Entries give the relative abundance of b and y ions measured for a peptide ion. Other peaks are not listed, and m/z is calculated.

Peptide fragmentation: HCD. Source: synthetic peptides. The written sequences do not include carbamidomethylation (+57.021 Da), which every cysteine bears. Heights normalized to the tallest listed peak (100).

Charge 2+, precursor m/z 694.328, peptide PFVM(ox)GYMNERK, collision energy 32
147.113:12 = y1
245.128:100 = b2
303.214:8 = y2
344.197:27 = b3
491.232:10 = b4
522.734:14 = y8 2+
546.299:11 = y4
572.268:18 = y9 2+
645.802:12 = y10 2+
677.340:17 = y5
711.317:4 = b6
840.403:11 = y6
897.425:59 = y7
1044.460:37 = y8
1143.529:28 = y9
1290.597:11 = y10

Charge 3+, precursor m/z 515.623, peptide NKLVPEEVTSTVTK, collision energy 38
147.113:17 = y1
248.160:40 = y2
347.229:14 = y3
356.229:17 = b3
448.277:18 = y4
455.298:100 = b4
535.309:30 = y5
545.785:3 = y10 2+
552.350:6 = b5
636.356:84 = y6
681.393:27 = b6
735.425:20 = y7
810.436:43 = b7
864.467:10 = y8
909.504:3 = b8
993.510:4 = y9
1090.563:2 = y10

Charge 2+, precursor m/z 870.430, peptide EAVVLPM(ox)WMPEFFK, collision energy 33
147.113:5 = y1
201.087:49 = b2
294.181:9 = y2
300.155:100 = b3
399.224:44 = b4
441.250:11 = y3
512.308:6 = b5
566.254:2 = y8 2+
570.292:2 = y4
614.780:52 = y9 2+
667.345:97 = y5
671.322:7 = y10 2+
798.385:19 = y6
984.465:23 = y7
1131.500:7 = y8
1228.553:69 = y9
1341.637:12 = y10
1440.705:4 = y11

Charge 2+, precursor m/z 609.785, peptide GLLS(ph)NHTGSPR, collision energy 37
171.113:19 = b2
175.119:34 = y1
272.172:33 = y2
327.670:11 = y6 2+
359.204:9 = y3
416.225:53 = y4
517.273:100 = y5
654.332:48 = y6
768.375:16 = y7

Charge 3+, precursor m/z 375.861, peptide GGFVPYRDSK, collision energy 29
115.050:13 = b2
147.113:25 = y1
234.145:43 = y2
262.119:12 = b3
349.172:1 = y3
383.198:100 = y6 2+
432.732:13 = y7 2+
505.273:4 = y4
668.336:25 = y5
765.389:57 = y6

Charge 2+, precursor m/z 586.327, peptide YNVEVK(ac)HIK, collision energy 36
147.113:15 = y1
260.197:11 = y2
278.114:100 = b2
377.182:10 = b3
397.256:44 = y3
567.361:36 = y4
666.430:46 = y5
795.472:60 = y6
894.541:40 = y7
1008.584:17 = y8

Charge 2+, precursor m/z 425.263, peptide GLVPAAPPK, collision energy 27
147.113:2 = y1
171.113:24 = b2
244.166:2 = y2
270.181:11 = b3
290.676:63 = y6 2+
340.211:9 = y7 2+
341.218:28 = y3
412.255:7 = y4
483.293:5 = y5
580.345:100 = y6
679.414:9 = y7

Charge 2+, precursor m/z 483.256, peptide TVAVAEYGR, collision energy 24
201.123:40 = b2
272.160:24 = b3
371.229:5 = b4
383.198:2 = y7 2+
395.204:5 = y3
524.246:9 = y4
595.283:41 = y5
694.352:22 = y6
765.389:100 = y7